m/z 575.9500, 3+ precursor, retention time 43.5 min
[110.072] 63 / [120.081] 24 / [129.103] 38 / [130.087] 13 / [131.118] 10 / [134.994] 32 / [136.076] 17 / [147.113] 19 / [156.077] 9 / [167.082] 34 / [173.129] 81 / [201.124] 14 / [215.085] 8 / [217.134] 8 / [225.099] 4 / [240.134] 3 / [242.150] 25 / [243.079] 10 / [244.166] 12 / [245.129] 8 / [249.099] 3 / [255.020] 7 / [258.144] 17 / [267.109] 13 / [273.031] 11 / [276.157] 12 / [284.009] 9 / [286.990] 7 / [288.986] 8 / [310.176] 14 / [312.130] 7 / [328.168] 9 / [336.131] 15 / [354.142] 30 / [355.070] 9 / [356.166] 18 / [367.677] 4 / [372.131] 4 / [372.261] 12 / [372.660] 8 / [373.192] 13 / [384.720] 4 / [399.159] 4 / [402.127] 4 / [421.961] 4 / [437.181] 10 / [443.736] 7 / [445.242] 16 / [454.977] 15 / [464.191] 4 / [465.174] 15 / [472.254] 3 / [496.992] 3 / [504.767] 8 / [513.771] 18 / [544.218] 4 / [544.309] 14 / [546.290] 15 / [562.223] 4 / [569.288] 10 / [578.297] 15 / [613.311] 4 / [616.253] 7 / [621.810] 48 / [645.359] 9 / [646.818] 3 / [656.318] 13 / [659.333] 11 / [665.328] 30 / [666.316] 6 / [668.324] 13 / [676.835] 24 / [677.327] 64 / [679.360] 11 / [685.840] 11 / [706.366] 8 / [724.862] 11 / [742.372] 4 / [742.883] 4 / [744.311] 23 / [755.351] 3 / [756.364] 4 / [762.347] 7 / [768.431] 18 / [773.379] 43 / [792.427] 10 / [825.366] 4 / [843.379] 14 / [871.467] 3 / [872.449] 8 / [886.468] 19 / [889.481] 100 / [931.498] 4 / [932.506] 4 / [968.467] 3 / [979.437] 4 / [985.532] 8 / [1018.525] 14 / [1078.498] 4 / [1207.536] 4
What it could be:
1. [-17.0265]-QMLQSEHPFVNGVEK (confidence 99%)
Modified residues: cyclisation to pyroglutamate on the N-terminus; Precursor error: +5.2 ppm; Share of listed intensity explained: 46%; Bond coverage: 11 of 14; From protein: Cerebellar degeneration-related protein 2 (CDR2, Q01850); Stretches of unproven order: Q1-M2, N11-V13
Ion assignments: {"immonium H": 110.072, "immonium F": 120.081, "y1-18": 129.103, "y1-17": 130.087, "y1": 147.113, "a2": 215.085, "b2": 243.079, "y2-18": 258.144, "y2": 276.157, "a3": 328.168, "internal-SEH-18": 336.131, "internal-SEH": 354.142, "b3": 356.166, "internal-MLQ": 373.192, "y8^2+": 445.242, "y9-18^2+": 504.767, "y9^2+": 513.771, "y5": 546.290, "y10-18^2+": 569.288, "y10^2+": 578.297, "y11^2+": 621.810, "y6": 645.359, "y12-18^2+": 676.835, "y12-17^2+": 677.327, "y12^2+": 685.840, "y13^2+": 742.372, "y7": 792.427, "y8-18": 871.467, "y8-17": 872.449, "y8": 889.481}

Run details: The sample material stems from Homo sapiens. Protease for the digest: trypsin. Fragmented using HCD.